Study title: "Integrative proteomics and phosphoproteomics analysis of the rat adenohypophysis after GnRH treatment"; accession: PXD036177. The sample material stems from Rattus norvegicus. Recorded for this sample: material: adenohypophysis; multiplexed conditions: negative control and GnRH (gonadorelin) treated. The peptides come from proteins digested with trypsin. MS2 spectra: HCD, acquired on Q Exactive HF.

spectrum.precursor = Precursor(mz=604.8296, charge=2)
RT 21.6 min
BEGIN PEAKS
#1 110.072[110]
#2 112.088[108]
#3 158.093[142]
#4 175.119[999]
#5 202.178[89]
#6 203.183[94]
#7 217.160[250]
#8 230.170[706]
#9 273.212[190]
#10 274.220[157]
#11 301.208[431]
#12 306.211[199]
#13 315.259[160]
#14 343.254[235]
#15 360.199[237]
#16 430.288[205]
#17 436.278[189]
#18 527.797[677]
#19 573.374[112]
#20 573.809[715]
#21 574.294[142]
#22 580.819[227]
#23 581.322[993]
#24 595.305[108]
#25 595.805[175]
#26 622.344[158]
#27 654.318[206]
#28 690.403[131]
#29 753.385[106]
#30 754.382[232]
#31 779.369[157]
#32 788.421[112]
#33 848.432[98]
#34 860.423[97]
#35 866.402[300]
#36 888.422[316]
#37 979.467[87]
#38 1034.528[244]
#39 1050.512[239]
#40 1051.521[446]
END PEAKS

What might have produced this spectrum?
- [TMT6plex]-ISPYTQDR, 95%

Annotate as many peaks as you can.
[(112.09, "imm(R-NH3)"), (158.09, "y1-NH3"), (175.12, "y1"), (230.17, "cleaved tag"), (315.26, "a1"), (343.25, "b1"), (430.29, "b2"), (690.40, "b4"), (779.37, "y6"), (866.40, "y7"), (1034.53, "b7")]

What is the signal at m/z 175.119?
Ion y1 is the peak at m/z 175.119: the last residue (R), charge 1+.

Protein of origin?
Bifunctional 3'-phosphoadenosine 5'-phosphosulfate synthase 1 (Papss1, A0A0G2K0L0), residues 132 to 139.

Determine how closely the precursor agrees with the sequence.
The theoretical m/z is 604.8273, which gives an error of +3.8 ppm.